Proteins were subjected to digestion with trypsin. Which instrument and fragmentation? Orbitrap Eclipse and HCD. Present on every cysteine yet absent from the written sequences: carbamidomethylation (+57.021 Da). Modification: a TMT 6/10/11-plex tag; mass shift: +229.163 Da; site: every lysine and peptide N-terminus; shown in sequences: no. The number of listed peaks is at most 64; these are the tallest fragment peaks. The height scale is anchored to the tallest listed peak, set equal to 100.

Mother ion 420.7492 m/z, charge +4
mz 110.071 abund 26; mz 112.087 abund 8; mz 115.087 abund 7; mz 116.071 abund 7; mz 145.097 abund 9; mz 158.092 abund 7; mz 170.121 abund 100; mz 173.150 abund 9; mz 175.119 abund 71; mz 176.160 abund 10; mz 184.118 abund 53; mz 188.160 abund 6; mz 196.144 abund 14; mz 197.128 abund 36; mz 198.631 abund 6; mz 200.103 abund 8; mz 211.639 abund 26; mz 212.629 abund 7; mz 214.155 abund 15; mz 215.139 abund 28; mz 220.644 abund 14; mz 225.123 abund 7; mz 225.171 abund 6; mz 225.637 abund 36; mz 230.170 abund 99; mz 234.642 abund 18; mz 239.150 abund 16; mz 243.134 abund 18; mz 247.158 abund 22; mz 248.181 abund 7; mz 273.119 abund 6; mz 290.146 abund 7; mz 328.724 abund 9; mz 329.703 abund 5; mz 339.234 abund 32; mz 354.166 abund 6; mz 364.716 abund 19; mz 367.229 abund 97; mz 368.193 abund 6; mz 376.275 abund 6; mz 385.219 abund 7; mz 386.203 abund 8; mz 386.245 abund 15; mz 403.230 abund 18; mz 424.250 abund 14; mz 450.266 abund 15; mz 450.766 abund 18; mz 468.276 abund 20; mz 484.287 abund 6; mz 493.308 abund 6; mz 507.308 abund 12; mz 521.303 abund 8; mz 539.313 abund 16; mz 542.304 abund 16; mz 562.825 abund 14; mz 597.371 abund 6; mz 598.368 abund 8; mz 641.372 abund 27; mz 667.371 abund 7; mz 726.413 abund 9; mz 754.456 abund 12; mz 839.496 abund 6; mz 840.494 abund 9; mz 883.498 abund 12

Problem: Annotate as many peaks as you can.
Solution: imm H 110.071 | imm R-NH3 112.087 | y1-NH3 158.092 | y1 175.119 | b1++ 184.118 | int(AQ) 200.103 | int(IE-CO) 215.139 | int(IE-H2O) 225.123 | b2-H2O++ 225.637 | tag ion 230.170 | b2++ 234.642 | int(IE) 243.134 | y2-NH3 273.119 | y2 290.146 | y5++ 329.703 | a1 339.234 | b1 367.229 | y3-H2O 385.219 | y3-NH3 386.203 | y6++ 386.245 | y3 403.230 | b2-H2O 450.266 | y7++ 450.766 | b2 468.276 | int(VRLD) 484.287 | y8++ 507.308 | b3-H2O 521.303 | b3 539.313 | y4-NH3 542.304 | y9-NH3++ 562.825 | y5-NH3 641.372 | b4 667.371 | y6-NH3 754.456 | p++ 840.494 | y7-NH3 883.498

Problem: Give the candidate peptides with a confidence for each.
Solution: HTAQIEIVRLDR (0.99)

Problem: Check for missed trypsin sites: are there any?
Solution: Yes, 1; the enzyme did not cut after R9.

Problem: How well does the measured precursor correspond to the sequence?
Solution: The m/z calculates to 420.7493, so the error is -0.3 ppm.